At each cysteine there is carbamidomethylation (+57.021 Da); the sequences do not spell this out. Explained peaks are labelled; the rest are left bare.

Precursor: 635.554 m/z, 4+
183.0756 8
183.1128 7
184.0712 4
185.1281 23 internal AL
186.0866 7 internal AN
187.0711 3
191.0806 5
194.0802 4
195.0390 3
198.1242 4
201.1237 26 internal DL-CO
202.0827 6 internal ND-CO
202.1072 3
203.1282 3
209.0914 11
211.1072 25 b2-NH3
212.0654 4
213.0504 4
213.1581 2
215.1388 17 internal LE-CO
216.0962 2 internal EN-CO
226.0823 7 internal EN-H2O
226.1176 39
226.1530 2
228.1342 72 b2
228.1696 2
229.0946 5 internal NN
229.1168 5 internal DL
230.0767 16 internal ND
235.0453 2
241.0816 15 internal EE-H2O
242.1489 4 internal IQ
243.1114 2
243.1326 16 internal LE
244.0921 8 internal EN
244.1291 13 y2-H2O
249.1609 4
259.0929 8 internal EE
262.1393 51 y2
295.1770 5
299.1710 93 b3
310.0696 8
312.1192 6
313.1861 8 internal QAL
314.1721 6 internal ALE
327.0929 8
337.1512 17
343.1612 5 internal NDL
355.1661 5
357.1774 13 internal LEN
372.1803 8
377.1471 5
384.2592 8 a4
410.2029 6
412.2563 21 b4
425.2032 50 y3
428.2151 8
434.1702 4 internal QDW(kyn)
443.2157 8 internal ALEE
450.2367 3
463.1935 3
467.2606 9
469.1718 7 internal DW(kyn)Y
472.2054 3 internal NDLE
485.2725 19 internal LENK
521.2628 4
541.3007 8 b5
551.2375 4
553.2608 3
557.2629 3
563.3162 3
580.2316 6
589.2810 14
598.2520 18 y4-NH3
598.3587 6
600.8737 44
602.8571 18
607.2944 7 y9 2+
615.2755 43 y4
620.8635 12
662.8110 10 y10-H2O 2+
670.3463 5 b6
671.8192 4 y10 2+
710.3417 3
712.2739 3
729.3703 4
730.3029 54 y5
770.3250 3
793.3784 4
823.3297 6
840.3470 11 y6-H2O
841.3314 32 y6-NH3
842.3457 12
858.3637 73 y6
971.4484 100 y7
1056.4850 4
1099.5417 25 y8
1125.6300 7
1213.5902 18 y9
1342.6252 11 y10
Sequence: VQALEEANNDLENKIQDW(kyn)YDK, 90%
Share of listed intensity explained: 73% | Cleavages seen: 14 of 20 | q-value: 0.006 | Protein match: Keratin, type I cytoskeletal 9 (KRT9, P35527) | Protein positions: 171-191 | Species: Homo sapiens | Measured neutral mass: 2538.187 Da

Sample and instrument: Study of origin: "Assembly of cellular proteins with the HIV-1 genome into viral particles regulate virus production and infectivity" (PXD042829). This one is from Homo sapiens. Sample conditions: strain: SupT1; material: Flag immunoprecipitate from cell lysate. Digest: trypsin. Instrument = Q Exactive. Fragments with a clear isotope pattern were recalculated as singly charged ions.